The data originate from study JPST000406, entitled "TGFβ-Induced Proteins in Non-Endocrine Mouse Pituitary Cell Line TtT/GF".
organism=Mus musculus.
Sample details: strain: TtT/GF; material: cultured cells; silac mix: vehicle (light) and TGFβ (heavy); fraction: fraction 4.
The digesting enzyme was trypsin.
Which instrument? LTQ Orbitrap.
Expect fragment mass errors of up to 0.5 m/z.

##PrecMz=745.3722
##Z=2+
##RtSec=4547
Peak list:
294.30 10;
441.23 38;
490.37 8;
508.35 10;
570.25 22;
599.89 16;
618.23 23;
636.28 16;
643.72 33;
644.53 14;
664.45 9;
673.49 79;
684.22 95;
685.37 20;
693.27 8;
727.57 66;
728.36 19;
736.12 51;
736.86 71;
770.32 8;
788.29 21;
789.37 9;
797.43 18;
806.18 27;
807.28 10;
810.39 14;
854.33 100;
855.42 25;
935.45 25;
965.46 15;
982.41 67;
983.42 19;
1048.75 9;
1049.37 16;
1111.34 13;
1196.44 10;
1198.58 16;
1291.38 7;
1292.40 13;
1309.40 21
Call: GSFSEQGINEFLR[+6.0201], 0.99
Modifications: a heavy SILAC label on R13; Bonds covered: 11 of 12; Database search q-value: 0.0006; Precursor neutral mass: 1488.730 Da; Stretches of unproven order: G1-S2
Explained peaks:
y2	294.30
y3	441.23
b5-H2O	490.37
b5	508.35
y4	570.25
y10++	599.89
b6-H2O	618.23
b6	636.28
y11-H2O++	664.45
y11++	673.49
y5	684.22
y5 M+1	685.37
b7	693.27
precursor-H2O++	736.12
b8-H2O	788.29
b8-H2O M+1	789.37
y6	797.43
b8	806.18
b8 M+1	807.28
y7	854.33
y7 M+1	855.42
y8-NH3	965.46
y8	982.41
y8 M+1	983.42
b10	1049.37
y9	1111.34
b11	1196.44
y10	1198.58
b12-H2O	1291.38
b12-NH3	1292.40
b12	1309.40